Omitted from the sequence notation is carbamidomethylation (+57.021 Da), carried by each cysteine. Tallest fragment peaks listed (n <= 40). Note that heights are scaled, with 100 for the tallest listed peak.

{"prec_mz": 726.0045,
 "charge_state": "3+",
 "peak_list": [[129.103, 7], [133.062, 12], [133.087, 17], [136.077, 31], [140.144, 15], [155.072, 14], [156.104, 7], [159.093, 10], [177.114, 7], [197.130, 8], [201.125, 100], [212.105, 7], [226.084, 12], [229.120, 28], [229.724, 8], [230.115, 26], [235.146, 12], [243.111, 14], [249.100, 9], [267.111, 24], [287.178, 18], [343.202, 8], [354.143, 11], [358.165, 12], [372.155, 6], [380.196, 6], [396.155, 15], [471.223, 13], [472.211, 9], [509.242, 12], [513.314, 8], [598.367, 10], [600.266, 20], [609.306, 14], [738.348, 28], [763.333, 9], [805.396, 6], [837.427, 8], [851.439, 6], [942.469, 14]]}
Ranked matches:
* DIENQYETQITQIEHEVS	90%
Formula: C92H142N24O37 | Intensity explained: 49% | Backbone bonds with an ion: 7 of 17 | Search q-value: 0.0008 | From protein: Keratin, type I cytoskeletal 9 (KRT9, P35527) | Position in protein: 340-357 | Species: Homo sapiens | Neutral mass: 2174.992 Da
Marked peaks:
| m/z | ion |
|---|---|
| 136.08 | immonium Y |
| 201.13 | a2 |
| 229.12 | b2 |
| 343.20 | internal-TQI |
| 354.14 | internal-ENQ-18 |
| 358.17 | b3 |
| 372.16 | internal-ENQ |
| 380.20 | internal-IEH |
| 396.16 | internal-EHE |
| 471.22 | y4 |
| 472.21 | b4 |
| 509.24 | internal-IEHE |
| 600.27 | b5 |
| 763.33 | b6 |
| 942.47 | y8 |

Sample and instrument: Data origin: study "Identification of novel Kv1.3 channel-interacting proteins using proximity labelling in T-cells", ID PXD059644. The sample derives from Homo sapiens. Conditions of this sample: strain: Jurkat clone E6-1; material: cells; medium: RPMI-1640 with 10% FBS. Enzymatic digestion was performed using trypsin. Instrument used: Q Exactive. These are deconvoluted peaks, so an ion of higher charge, the precursor included, can appear at its 1+ m/z.